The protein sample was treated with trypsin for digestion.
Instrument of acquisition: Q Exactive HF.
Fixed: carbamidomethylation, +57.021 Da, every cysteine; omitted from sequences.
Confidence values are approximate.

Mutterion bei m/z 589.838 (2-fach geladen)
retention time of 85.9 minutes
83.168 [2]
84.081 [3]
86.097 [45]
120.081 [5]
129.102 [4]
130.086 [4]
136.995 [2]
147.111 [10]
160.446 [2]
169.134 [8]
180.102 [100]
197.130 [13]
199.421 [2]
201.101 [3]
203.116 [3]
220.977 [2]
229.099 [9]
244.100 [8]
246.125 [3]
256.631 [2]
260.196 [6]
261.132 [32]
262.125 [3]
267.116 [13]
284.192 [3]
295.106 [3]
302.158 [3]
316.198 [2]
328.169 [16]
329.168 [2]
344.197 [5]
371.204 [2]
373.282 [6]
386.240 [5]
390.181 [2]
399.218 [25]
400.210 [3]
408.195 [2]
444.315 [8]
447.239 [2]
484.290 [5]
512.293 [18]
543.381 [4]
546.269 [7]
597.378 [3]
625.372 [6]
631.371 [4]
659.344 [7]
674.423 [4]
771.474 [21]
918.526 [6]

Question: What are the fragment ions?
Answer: 147.111 = y1 +K; 260.196 = y2 +L; 373.282 = y3 +L; 444.315 = y4 +A; 543.381 = y5 +V; 674.423 = y6 +M; 771.474 = y7 +P; 386.240 = y7(2+); 918.526 = y8 +F; 408.195 = b3 +IM[Oxidation]F; 129.102 = y1-H2O; 130.086 = y1-NH3; 344.197 = b3-CH4SO; 390.181 = b3-H2O; 328.169 = PMV internal; 625.372 = PMVALL internal; 84.081 = immonium K-NH3; 86.097 = immonium L/I; 120.081 = immonium F

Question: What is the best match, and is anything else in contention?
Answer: IM[Oxidation]FPMVALLK - 0.99

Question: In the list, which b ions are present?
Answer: b3.

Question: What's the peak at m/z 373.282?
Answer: m/z 373.282 is identified as y3, representing the last 3 residues (LLK), charge 1+.

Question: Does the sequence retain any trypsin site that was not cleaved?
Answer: No missed cleavages.